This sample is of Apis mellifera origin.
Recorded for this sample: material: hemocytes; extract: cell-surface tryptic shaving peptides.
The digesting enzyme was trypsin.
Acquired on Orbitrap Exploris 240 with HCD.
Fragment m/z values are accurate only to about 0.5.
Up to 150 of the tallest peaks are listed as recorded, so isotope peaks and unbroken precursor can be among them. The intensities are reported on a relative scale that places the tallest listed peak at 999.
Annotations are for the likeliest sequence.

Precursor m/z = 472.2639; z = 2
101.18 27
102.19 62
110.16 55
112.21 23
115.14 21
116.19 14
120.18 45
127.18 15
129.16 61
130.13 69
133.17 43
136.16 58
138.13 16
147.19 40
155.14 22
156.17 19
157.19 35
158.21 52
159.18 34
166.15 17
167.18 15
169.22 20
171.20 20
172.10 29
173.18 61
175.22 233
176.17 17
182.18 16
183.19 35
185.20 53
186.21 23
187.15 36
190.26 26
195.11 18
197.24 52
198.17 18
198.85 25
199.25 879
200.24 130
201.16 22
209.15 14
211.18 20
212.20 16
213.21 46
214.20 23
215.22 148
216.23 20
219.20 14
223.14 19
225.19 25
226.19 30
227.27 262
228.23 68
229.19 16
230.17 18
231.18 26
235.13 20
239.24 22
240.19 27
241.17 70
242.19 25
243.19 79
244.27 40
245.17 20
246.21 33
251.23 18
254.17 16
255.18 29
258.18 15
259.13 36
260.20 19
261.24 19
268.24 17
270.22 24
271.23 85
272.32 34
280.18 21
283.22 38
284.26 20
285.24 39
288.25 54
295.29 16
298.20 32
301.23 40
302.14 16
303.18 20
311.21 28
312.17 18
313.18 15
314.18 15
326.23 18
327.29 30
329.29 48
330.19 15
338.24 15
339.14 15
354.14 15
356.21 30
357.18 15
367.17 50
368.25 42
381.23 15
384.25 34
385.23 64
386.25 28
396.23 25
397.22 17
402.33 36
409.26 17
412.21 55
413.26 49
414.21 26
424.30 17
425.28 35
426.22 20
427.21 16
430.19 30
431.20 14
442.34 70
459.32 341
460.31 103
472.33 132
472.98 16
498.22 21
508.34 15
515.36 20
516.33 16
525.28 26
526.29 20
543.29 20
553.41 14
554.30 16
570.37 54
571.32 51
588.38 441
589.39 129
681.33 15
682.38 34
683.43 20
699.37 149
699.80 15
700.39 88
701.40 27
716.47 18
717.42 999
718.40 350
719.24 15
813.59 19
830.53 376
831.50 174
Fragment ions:
m/z 157.19: y1-H2O
m/z 158.21: y1-NH3
m/z 175.22: y1
m/z 199.25: a2
m/z 227.27: b2
m/z 270.22: y2-H2O
m/z 271.23: y2-NH3
m/z 288.25: y2
m/z 356.21: b3
m/z 402.33: y3
m/z 442.34: y4-NH3
m/z 459.32: y4
m/z 460.31: y4 isotope
m/z 570.37: y5-H2O
m/z 588.38: y5
m/z 589.39: y5 isotope
m/z 699.37: y6-H2O
m/z 717.42: y6
m/z 718.40: y6 isotope
m/z 830.53: y7
m/z 831.50: y7 isotope
Best candidate: ILEEGNLR (0.99)
Molecular formula: C40H70N12O14; Calculated mass: 942.5134 Da; Precursor error: -0.2 ppm; Explained intensity: 55%; Bond coverage: 7 of 7; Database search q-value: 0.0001; Protein: Nucleolar protein 58 (413935, A0A7M7GVE0); Position in protein: 397-404; Protein's organism: Apis mellifera; Residues the ladder does not order: none